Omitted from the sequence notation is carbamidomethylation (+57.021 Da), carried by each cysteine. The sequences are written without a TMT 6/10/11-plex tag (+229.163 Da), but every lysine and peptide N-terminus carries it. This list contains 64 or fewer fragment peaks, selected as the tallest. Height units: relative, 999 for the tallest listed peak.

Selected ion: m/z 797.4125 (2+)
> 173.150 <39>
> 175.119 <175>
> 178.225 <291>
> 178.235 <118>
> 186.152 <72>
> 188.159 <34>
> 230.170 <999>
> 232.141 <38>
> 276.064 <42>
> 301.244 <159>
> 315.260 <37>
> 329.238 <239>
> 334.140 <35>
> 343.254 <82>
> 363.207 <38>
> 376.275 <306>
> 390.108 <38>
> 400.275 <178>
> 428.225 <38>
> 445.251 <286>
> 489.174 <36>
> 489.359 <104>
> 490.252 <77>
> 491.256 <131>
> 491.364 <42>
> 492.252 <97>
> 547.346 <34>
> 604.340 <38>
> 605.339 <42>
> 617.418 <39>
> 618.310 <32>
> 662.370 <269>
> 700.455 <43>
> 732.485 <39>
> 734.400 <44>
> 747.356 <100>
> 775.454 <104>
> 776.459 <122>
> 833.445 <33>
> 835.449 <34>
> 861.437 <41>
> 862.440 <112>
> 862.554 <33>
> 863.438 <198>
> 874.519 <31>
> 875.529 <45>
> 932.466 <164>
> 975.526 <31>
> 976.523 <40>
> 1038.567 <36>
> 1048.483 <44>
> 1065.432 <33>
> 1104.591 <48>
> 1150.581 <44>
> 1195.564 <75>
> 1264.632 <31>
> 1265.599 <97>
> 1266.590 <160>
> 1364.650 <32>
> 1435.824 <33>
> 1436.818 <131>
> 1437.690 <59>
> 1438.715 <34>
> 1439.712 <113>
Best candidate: VAFDIVCDNVGR
Match confidence: 0.90
Alternative assignments: none found
Modifications: only the fixed ones
Molecular formula: C66[13C]4H113N18[15N]O21S
Mass error: -5.0 ppm
Intensity explained: 46%
Protein match: FAS-associated death domain protein (Fadd, Q8R2E7)
Organism: Rattus norvegicus
Measured neutral mass: 1592.810 Da
Residues whose order the peaks leave open: C7-D8, N9-V10
Annotation: 175.119 [y1]; 230.170 [whole tag]; 232.141 [y2]; 301.244 [a1]; 329.238 [b1]; 334.140 [internal AFD]; 390.108 [internal CDN]; 400.275 [b2]; 428.225 [y4-NH3]; 445.251 [y4]; 489.174 [internal VCDN]; 547.346 [b3]; 662.370 [b4]; 775.454 [b5]; 874.519 [b6]; 932.466 [y8]; 1265.599 [y11]

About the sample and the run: In terms of species, the sample is from Rattus norvegicus. The peptides result from digestion with trypsin. Acquisition details: instrument Q Exactive, fragmentation HCD.